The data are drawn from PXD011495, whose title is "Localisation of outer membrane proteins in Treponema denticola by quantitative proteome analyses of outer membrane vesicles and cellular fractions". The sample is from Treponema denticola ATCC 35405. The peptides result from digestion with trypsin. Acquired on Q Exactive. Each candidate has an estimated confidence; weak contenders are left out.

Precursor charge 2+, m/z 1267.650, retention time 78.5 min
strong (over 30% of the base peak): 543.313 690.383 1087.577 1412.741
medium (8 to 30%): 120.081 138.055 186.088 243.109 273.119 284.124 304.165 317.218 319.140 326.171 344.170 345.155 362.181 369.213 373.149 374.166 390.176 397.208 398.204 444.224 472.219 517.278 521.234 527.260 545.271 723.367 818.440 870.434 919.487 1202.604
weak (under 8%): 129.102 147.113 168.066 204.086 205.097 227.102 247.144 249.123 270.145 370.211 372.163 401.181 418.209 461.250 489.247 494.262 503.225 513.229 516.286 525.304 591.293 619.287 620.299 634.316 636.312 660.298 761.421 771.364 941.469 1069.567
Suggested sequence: ANGFVFTSGQIPLDPATGAFPEGIK (prob. 98%)
Chemical formula: C117H176N28O35
Theoretical neutral mass: 2533.2853 Da
Bond coverage: 15 of 24
Source protein: Endoribonuclease L-PSP, putative (TDE_2069, Q73KZ8)
Location: 23-47
Observed mass: 2533.285 Da
Fragment ions:
y1 147.11
y3 317.22
y5 543.31
y6 690.38
y7 761.42
y8 818.44
y9 919.49
y11 1087.58
y12 1202.60
y14 1412.74
b2 186.09
b3 243.11
b4 390.18
b5 489.25
b6 636.31
y1-18 129.10
y5-18 525.30
y11-18 1069.57
b4-18 372.16
b4-17 373.15
b5-17 472.22
b6-17 619.29
a4 362.18
a5 461.25
int. GF 205.10
int. PE 227.10
int. FV 247.14
int. FT 249.12
int. PAT 270.15
int. SGQ 273.12
int. DPA 284.12
int. GFV 304.17
int. NGF 319.14
int. PLD 326.17
int. TSGQ 374.17
int. LDPA 397.21
int. PATGA 398.20
int. NGFV 418.21
int. PLDPA 494.26
int. PATGAF 545.27
Imm-F 120.08